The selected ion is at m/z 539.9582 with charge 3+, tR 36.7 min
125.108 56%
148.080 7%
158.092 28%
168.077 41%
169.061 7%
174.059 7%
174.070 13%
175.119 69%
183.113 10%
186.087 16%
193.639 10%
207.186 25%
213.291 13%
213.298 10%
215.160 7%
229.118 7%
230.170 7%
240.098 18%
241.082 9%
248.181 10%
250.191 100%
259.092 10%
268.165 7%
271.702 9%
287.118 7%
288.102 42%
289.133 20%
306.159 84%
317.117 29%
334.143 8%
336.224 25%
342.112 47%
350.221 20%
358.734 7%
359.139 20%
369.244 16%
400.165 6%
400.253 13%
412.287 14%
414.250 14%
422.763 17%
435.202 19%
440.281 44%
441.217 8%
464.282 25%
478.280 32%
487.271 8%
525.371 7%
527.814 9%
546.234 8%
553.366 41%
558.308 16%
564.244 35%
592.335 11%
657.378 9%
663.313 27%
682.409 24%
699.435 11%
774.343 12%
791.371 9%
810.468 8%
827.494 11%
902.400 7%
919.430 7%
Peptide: [TMT6plex]-RALEQQVEEMR - 99%
Chemical formula: C64[13C]4H117N20[15N]O22S; Calculated mass: 1616.8507 Da; Matched intensity: 47%; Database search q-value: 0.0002; Species: Mus musculus
Ion assignments:
158.092 y1-NH3
175.119 y1
193.639 b1^2
229.118 int VE
230.170 whole tag
241.082 int EE-H2O
259.092 int EE
289.133 y2-NH3
306.159 y2
350.221 b4^2
414.250 b5^2
435.202 y3
440.281 b2-NH3
478.280 b6^2
527.814 b7^2
546.234 y4-H2O
553.366 b3-NH3
564.244 y4
592.335 b8^2
663.313 y5
682.409 b4-NH3
699.435 b4
774.343 y6-NH3
791.371 y6
810.468 b5-NH3
827.494 b5
902.400 y7-NH3
919.430 y7

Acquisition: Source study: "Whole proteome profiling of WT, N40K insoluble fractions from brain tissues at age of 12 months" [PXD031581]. This sample is of Mus musculus origin. Proteolytic enzyme: trypsin. How were the spectra acquired? On Q Exactive HF, using HCD.